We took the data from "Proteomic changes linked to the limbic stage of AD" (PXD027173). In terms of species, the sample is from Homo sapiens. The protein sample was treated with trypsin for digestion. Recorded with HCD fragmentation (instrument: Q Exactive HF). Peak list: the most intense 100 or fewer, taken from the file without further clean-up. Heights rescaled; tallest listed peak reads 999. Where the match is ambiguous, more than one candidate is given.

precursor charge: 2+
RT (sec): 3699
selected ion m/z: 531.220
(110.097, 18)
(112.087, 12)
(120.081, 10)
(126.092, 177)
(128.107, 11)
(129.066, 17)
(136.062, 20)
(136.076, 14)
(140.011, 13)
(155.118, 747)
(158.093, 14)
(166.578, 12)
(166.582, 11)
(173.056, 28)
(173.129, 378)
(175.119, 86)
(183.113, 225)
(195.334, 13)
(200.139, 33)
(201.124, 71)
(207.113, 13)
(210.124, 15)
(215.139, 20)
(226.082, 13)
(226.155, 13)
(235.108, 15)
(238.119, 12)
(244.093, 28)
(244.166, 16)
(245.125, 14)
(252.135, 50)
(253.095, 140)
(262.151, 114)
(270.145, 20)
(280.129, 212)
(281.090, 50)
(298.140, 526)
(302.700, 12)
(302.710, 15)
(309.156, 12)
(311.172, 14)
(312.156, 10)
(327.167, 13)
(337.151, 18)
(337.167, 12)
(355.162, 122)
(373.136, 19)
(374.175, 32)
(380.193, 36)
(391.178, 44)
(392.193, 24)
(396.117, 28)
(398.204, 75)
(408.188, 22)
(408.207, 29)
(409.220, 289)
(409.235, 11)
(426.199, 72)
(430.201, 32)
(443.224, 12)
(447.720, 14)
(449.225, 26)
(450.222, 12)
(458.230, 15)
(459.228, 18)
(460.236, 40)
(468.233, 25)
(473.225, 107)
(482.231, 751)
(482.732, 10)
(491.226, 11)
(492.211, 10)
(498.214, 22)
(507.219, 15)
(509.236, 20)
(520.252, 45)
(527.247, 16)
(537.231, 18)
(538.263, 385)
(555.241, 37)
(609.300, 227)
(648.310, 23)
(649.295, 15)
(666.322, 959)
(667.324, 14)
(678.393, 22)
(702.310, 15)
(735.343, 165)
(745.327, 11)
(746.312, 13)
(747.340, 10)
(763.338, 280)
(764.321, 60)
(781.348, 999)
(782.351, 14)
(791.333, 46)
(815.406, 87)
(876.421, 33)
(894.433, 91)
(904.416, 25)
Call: S(ph)LDGAEFSR
ID confidence: near certain
Modifications: phosphorylation on S1; Elemental formula: C41H65N12O19P; Calculated monoisotopic mass: 1060.4227 Da; Backbone bonds with an ion: 8 of 8; Organism: Homo sapiens
Fragment ions: 112.087 imm R-NH3; 120.081 imm F; 129.066 internal-GA; 140.011 a1; 158.093 y1-NH3; 173.056 internal-DG; 175.119 y1; 183.113 b2-H3PO4; 207.113 internal-FS-CO; 235.108 internal-FS; 244.093 internal-DGA; 245.125 y2-NH3; 253.095 a2; 262.151 y2; 281.090 b2; 298.140 b3-H3PO4; 355.162 b4-H3PO4; 373.136 internal-DGAE; 391.178 y7^2; 392.193 y3-NH3; 396.117 b3; 409.220 y3; 426.199 b5-H3PO4; 447.720 y8^2; 482.231 parent-H3PO4^2; 482.732 parent-H3PO4^2 13C; 520.252 y4-H2O; 538.263 y4; 555.241 b6-H3PO4; 609.300 y5; 648.310 y6-H2O; 649.295 y6-NH3; 666.322 y6; 667.324 y6 13C; 702.310 b7-H3PO4; 763.338 y7-H2O; 764.321 y7-NH3; 781.348 y7; 782.351 y7 13C; 876.421 y8-H2O; 894.433 y8